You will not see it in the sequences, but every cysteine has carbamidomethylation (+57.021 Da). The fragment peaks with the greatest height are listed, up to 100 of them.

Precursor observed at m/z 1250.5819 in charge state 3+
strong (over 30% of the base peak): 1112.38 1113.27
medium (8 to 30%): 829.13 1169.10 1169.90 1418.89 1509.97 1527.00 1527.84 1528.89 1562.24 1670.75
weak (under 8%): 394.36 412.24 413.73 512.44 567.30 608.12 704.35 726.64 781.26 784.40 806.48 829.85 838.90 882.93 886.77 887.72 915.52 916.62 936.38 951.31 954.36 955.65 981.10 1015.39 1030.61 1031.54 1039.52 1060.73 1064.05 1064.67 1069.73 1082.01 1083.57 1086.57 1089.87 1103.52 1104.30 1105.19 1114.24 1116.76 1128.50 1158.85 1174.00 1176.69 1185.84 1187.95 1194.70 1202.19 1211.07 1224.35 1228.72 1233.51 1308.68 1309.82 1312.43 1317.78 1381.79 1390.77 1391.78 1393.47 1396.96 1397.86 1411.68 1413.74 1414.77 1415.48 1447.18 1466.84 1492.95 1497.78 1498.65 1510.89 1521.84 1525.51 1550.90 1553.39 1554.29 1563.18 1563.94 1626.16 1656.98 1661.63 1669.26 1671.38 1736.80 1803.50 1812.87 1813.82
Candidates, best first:
1. VGANGEVETLEQGELPPQEDPSWQKDPDYQ[+0.9840]PPAK - 0.35
2. VGANGEVETLEQGELPPQEDPSWQ[+0.9840]KDPDYQPPAK - 0.30
3. VGANGEVETLEQGELPPQ[+0.9840]EDPSWQKDPDYQPPAK - 0.25
Protein match: Transcriptional repressor CTCF (CTCF, P49711)
Residues: 169-202
Organism: Homo sapiens
Precursor neutral mass: 3748.724 Da
Peak assignments for the leading candidate: 704.35 y6, 1064.05 y18++, 1112.38 y19++, 1169.10 y20++, 1390.77 y24++, 1447.18 y25++, 1497.78 y26++, 1527.00 b15, 1562.24 y27++

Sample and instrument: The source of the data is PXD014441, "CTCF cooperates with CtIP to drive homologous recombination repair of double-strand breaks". Sample source (organism): Homo sapiens. Sample details: strain: HEK293T; material: cells; genotype: transient expression of SFB-tagged CTCF; treatment: gamma-irradiation; dose: 10 Gy; extract: SFB tandem affinity pull-down (streptavidin, S-protein), in-gel trypsin digest. Enzyme: trypsin. MS instrument: Orbitrap Fusion Lumos | fragmentation: CID. The fragment scans are low resolution (about ±0.5 m/z).